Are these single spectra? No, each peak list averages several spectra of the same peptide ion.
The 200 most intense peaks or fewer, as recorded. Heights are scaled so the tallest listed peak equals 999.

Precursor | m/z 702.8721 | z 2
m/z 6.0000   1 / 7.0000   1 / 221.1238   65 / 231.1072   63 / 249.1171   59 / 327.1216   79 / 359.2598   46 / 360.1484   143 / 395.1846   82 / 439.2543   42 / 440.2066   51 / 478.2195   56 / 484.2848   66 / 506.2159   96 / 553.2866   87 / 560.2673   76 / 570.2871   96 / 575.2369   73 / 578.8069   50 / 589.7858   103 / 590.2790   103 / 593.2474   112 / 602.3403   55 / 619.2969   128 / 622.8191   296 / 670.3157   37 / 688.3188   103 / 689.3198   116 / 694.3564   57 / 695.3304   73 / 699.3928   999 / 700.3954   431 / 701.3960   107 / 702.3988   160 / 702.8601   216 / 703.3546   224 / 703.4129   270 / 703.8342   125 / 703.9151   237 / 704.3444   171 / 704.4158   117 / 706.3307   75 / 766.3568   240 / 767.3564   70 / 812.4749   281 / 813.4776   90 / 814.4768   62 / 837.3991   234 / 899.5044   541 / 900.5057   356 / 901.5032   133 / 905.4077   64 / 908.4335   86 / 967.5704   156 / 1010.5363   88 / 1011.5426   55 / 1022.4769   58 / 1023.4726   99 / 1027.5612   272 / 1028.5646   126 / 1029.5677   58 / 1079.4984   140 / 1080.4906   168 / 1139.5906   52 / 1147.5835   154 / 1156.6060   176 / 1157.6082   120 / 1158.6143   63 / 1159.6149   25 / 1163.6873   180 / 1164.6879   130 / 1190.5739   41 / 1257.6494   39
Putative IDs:
1. FTEQSLPNELVK, 99%
Monoisotopic mass: 1403.7296 Da
Matched intensity: 57%
Order not fixed by the main ion series: N8-E9, L10-K12
Fragment matches: y3 (359.26) | y5 (602.34) | y6 (699.39) | y7 (812.47) | y8 (899.50) | y9 (1027.56) | y10 (1156.61) | y10++ (578.81) | y11 (1257.65) | b2 (249.12) | b4 (506.22) | b5 (593.25) | b6 (706.33) | y9-NH3 (1010.54) | y10-NH3++ (570.29) | b2-H2O (231.11) | b3-H2O (360.15) | b5-H2O (575.24) | b6-H2O (688.32) | a2 (221.12) | a4 (478.22) | parent++ (702.86) | int. PNELV (553.29) | y6 iso1 (700.40) | y6 iso2 (701.40) | parent++ iso1 (703.35) | y7 iso1 (813.48) | y7 iso2 (814.48) | y8 iso1 (900.51) | y8 iso2 (901.50) | y9-NH3 iso1 (1011.54) | y9 iso1 (1028.56) | y9 iso2 (1029.57) | y10 iso1 (1157.61) | y10 iso2 (1158.61) | y10 iso3 (1159.61)

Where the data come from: Derived from Zea mays. Tandem mass spectra were obtained by CID.